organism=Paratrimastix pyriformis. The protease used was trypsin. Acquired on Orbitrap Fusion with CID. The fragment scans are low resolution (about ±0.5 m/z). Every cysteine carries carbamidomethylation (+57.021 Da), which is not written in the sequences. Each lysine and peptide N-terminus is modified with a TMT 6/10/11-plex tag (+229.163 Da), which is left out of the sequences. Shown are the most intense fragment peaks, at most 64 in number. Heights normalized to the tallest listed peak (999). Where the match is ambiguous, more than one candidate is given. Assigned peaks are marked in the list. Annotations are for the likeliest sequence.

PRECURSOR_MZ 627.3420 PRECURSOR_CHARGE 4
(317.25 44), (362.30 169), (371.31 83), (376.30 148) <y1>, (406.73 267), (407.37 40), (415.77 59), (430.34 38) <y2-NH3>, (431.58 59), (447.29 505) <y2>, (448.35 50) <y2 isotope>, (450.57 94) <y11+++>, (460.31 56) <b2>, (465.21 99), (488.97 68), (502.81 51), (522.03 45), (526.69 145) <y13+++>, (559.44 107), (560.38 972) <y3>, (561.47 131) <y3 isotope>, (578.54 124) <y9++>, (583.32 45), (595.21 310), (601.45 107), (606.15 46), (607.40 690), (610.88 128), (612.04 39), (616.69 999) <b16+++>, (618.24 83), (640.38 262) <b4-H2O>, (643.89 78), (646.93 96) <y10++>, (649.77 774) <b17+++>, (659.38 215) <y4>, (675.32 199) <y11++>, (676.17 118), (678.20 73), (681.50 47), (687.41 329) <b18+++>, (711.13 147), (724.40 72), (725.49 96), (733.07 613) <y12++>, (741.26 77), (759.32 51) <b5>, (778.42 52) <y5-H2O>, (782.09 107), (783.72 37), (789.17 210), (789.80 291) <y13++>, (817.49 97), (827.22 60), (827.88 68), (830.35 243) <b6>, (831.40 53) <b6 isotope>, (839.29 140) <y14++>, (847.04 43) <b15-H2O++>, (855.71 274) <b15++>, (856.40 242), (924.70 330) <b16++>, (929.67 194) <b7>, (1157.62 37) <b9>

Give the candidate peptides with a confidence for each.
ETPTTAVIDGHNGMGHVIAK (confidence 99%)

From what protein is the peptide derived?
Lactate dehydrogenase (PAPYR_7734, A0ABQ8UGB2), residues 164 to 183.